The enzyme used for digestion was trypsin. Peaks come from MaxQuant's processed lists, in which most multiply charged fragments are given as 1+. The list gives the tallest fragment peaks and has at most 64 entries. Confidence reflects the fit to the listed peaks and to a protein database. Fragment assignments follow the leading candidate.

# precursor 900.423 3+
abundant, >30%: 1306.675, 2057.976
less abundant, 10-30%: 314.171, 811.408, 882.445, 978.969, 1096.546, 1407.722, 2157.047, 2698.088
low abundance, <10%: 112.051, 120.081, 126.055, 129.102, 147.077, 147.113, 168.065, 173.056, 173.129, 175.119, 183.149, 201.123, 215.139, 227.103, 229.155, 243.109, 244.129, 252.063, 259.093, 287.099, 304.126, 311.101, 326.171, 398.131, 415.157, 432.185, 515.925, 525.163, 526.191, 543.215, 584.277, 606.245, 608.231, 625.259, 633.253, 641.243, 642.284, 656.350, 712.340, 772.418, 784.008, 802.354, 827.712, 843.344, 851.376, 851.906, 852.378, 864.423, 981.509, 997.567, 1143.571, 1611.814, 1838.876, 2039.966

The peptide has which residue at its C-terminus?
Lysine [K].

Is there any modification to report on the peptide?
Modifications to report: none.

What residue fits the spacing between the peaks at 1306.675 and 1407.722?
Taking the difference yields 101.047, in agreement with threonine (T), residue mass 101.048.

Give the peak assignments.
immonium F 120.081
y1-H2O 129.102
y1 147.113
b2 173.056
int(VT-CO) 173.129
int(VT) 201.123
int(NQ) 243.109
y2-H2O 244.129
b3 287.099
int(PID) 326.171
b4-NH3 398.131
b4 415.157
b5-NH3 526.191
b5 543.215
y5 584.277
b6-NH3 625.259
b6 642.284
y6 712.340
y7 811.408
y8 882.445
y18++ 978.969
y9 981.509
y10 1096.546
y12 1306.675
y13 1407.722
y15 1611.814
y19-H2O 2039.966
y19 2057.976
y20 2157.047

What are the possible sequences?
DGNQQVTTEDGFTPIDVAVQQGHDK - very high

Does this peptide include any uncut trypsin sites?
No site was missed.